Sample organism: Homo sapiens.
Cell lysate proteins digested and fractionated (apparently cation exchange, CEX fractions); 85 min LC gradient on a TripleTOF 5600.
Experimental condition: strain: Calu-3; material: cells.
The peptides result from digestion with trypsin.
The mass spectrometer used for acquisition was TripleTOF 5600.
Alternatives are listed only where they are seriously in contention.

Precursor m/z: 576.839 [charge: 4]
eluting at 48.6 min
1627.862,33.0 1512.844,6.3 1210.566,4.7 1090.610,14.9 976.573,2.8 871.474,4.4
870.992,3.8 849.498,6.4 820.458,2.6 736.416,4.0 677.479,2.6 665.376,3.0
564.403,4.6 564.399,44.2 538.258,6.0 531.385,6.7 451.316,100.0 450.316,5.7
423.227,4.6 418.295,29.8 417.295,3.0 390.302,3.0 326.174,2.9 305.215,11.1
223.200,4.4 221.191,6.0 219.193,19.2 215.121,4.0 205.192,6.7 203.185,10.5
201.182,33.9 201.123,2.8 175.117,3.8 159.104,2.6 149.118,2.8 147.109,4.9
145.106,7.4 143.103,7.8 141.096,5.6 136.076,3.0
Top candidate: [iTRAQ8plex]-LLSSDRNPPIDDLIK[iTRAQ8plex]
Certainty: firm, 99%
Not ruled out: none
PTMs: an iTRAQ 8-plex tag on the N-terminus and an iTRAQ 8-plex tag on K15; Intensity explained: 52%; Bond coverage: 9 of 14; Neutral mass: 2303.327 Da
Fragment matches:
1627.862,33.0[b12] 1512.844,6.3[b11] 1210.566,4.7[unknown] 1090.610,14.9[b7] 976.573,2.8[b6] 871.474,4.4[unknown]
870.992,3.8[b13^2] 849.498,6.4[unknown] 820.458,2.6[b5] 736.416,4.0[unknown] 677.479,2.6[y3] 665.376,3.0[unknown]
564.403,4.6[y2] 564.399,44.2[unknown] 538.258,6.0[unknown] 531.385,6.7[b2] 451.316,100.0[y1] 450.316,5.7[unknown]
423.227,4.6[int PPID] 418.295,29.8[b1] 417.295,3.0[unknown] 390.302,3.0[a1] 326.174,2.9[unknown] 305.215,11.1[intact tag]
223.200,4.4[unknown] 221.191,6.0[unknown] 219.193,19.2[unknown] 215.121,4.0[unknown] 205.192,6.7[unknown] 203.185,10.5[unknown]
201.182,33.9[unknown] 201.123,2.8[int LS] 175.117,3.8[unknown] 159.104,2.6[unknown] 149.118,2.8[unknown] 147.109,4.9[unknown]
145.106,7.4[unknown] 143.103,7.8[unknown] 141.096,5.6[unknown] 136.076,3.0[unknown]